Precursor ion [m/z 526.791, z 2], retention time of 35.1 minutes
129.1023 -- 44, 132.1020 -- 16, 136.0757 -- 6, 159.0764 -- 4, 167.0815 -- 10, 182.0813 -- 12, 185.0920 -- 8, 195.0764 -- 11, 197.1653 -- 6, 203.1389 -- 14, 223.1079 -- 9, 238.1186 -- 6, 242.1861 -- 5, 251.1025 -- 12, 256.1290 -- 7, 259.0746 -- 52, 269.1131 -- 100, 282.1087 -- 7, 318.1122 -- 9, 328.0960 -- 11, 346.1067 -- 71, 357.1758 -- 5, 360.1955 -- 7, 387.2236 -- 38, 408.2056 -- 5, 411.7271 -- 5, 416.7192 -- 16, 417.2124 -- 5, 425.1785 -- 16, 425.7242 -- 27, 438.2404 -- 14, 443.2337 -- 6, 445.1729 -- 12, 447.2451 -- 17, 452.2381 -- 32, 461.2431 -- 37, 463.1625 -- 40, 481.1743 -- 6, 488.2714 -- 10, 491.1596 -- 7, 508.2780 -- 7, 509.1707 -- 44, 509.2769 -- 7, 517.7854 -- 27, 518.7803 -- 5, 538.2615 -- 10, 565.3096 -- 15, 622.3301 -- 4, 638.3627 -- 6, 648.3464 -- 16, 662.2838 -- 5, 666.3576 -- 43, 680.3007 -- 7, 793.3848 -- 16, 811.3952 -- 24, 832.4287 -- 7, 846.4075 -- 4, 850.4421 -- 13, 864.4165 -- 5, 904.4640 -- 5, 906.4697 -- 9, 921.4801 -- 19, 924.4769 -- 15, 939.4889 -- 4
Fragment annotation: 132.10 -> y1 +L, 203.14 -> y2 +A, 387.22 -> y4 +PS, 488.27 -> y5 +T, 811.40 -> y8 +GEH, 924.48 -> y9 +I, 242.19 -> b2 +KI, 565.31 -> b5 +GEH, 666.36 -> b6 +T, 850.44 -> b8 +PS, 425.72 -> b8 2+, 921.48 -> b9 +A, 461.24 -> b9 2+, 793.38 -> y8-H2O, 906.47 -> y9-H2O, 648.35 -> b6-H2O, 832.43 -> b8-H2O, 416.72 -> b8-H2O 2+, 417.21 -> b8-NH3 2+, 452.24 -> b9-H2O 2+, 638.36 -> a6, 517.79 -> precursor-H2O 2+, 238.12 -> internal PSA-H2O, 256.13 -> internal PSA, 357.18 -> internal TPSA, 425.18 -> internal GEHT
Top hit: KIGEHTPSAL
Probability: 99%
Modifications: none
Chemical formula: C46H77N13O15
Monoisotopic mass: 1051.5662 Da
Intensity explained: 43%
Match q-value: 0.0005
Taxon: Homo sapiens
Neutral mass: 1051.567 Da

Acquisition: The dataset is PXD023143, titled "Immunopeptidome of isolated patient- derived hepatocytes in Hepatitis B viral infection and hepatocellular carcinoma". The origin of the sample is Homo sapiens. The peptides under study were measured in the absence of a protease digestion step. These are HCD spectra acquired on Orbitrap Fusion Lumos.